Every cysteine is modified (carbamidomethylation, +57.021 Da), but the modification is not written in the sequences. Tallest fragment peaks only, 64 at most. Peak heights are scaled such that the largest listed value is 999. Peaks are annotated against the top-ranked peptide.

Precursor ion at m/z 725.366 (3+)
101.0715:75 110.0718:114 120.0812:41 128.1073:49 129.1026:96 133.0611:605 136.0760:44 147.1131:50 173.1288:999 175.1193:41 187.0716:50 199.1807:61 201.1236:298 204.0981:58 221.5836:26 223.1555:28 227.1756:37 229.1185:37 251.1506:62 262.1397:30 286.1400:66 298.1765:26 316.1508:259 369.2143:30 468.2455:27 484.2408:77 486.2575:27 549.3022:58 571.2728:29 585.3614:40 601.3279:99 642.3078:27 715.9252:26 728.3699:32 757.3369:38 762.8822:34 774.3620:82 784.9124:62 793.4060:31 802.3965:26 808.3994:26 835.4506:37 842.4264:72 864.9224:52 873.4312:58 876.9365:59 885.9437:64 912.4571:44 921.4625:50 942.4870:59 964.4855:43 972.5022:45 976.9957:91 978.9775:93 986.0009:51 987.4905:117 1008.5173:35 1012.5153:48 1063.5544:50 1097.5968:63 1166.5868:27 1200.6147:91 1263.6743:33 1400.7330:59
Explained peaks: 133.06 is y1 +N; 204.10 is y2 +A; 774.36 is y8; 1166.59 is y12; 873.43 is y18^2; 987.49 is y20^2 +DL; 201.12 is b2 +TV; 316.15 is b3 +D; 486.26 is b5 +LG; 1008.52 is b10; 1263.67 is b13 +GVV; 1400.73 is b14 +H; 942.49 is b19^2; 986.00 is b20^2 +S; 187.07 is y2-NH3; 757.34 is y8-NH3; 864.92 is y18-NH3^2; 921.46 is y19-NH3^2; 978.98 is y20-NH3^2; 468.25 is b5-H2O; 977.00 is b20-H2O^2; 1012.52 is b21-H2O^2; 173.13 is a2; 229.12 is internal DL; 286.14 is internal DLG; 298.18 is internal PSL; 369.21 is internal PSLA; 484.24 is internal PSLAD; 571.27 is internal PSLADS; 110.07 is Imm-H
Proposed sequence: TVDLGLTGNHGVVHPSLADSAN
ID confidence: probable
Not ruled out: none
Monoisotopic mass: 2173.0764 Da; Matched intensity: 68%; Species: Homo sapiens; Order not fixed by the main ion series: T1-V2, L6-H10, G11-V13, P15-D19

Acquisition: This one is from Homo sapiens. Conditions of this sample: material: bladder tissue; method: LC-MS/MS, Q Exactive HF. The data were collected using HCD fragmentation.